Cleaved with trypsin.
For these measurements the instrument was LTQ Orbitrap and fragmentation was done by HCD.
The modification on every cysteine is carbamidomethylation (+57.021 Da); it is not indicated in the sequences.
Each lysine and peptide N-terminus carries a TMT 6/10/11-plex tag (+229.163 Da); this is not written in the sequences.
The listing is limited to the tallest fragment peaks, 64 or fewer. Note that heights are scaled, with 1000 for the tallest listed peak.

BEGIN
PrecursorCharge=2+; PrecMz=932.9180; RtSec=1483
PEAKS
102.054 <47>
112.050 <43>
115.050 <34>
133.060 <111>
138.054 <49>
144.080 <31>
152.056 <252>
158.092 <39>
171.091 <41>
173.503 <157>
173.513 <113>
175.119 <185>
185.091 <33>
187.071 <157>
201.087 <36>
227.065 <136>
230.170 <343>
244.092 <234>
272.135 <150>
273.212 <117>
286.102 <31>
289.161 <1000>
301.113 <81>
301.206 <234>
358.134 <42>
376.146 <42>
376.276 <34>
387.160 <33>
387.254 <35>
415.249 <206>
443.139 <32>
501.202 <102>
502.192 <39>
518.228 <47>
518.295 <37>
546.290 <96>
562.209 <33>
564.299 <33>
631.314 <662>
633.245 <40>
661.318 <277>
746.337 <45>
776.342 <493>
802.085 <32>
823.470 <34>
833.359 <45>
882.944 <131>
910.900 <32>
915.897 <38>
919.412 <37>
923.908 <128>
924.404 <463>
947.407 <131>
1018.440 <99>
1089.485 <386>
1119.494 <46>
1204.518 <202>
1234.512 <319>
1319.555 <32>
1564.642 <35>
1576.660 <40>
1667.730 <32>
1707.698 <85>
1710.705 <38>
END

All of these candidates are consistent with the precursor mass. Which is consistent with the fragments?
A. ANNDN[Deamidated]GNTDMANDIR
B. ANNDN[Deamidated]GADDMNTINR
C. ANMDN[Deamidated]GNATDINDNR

Candidate C: ANMDN[Deamidated]GNATDINDNR.

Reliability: high
Interpreted peaks: y1 175.119 | y2 289.161 | y4 518.228 | y5 631.314 | y6 746.337 | y10 1089.485 | y11 1204.518 | y12 1319.555 | y14 1564.642 | b1 301.206 | b2 415.249 | b3 546.290 | b4 661.318 | b5 776.342 | b6 833.359 | b7 947.407 | b8 1018.440 | b9 1119.494 | b10 1234.512 | b13 1576.660 | y1-NH3 158.092 | y2-NH3 272.135 | y3-NH3 387.160 | y4-NH3 501.202 | a1 273.212 | a2 387.254 | a3 518.295 | a7 919.412 | precursor-H2O++ 923.908 | precursor-NH3++ 924.404 | N[Deamidated]GNA internal 358.134 | whole tag 230.170